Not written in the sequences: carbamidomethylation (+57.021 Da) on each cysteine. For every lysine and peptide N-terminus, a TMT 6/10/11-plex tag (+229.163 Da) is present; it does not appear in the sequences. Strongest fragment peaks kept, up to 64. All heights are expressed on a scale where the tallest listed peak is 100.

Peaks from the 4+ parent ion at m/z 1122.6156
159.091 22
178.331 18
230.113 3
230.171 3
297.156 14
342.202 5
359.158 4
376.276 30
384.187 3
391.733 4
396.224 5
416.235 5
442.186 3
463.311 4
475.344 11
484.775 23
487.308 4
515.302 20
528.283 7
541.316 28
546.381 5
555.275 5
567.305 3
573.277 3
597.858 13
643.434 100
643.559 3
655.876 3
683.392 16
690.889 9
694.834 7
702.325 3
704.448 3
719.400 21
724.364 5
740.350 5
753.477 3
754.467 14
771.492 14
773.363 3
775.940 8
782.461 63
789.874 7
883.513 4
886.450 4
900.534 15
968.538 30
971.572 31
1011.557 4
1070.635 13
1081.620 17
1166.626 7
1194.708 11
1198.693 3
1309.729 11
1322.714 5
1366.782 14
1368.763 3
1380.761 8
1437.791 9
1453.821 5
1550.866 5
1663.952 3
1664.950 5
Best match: GEVPAVWLLDAGIITQETLEALAQGTQSPAQVAEQPAVK (prob. 0.99)
Mods: only the fixed ones | Calculated monoisotopic mass: 4486.4365 Da | Explained intensity: 72% | Bond coverage: 23 of 38 | Source protein: Epiplakin (EPPK1, P58107) | Protein positions: 1201-1239 | Observed mass: 4486.433 Da | Order not shown by the fragments: G1-E2, P4-A5, T15-Q27, P29-A30
Fragment assignments: 376.276 y1; 475.344 y2; 546.381 y3; 643.434 y4; 771.492 y5; 900.534 y6; 971.572 y7; 1070.635 y8; 1198.693 y9; 1366.782 y11; 1453.821 y12; 416.235 b2; 515.302 b3; 683.392 b5; 782.461 b6; 968.538 b7; 1081.620 b8; 1194.708 b9; 1309.729 b10; 1380.761 b11; 1437.791 b12; 1550.866 b13; 1663.952 b14; 754.467 y5-NH3; 883.513 y6-NH3; 487.308 a3; 230.113 TQ internal; 297.156 PAQ internal; 342.202 LLD internal; 359.158 TQE internal; 384.187 QSPA internal; 396.224 PAQV internal; 528.283 WLLD internal; 159.091 imm(W); 230.171 intact tag; 1664.950 b14 isotope

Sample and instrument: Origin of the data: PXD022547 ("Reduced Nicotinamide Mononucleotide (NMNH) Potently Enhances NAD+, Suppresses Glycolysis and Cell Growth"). In terms of species, the sample is from Homo sapiens. Sample details: material: cultured cells. Digestion enzyme: trypsin. MS/MS on Orbitrap Fusion Lumos, fragmentation by HCD.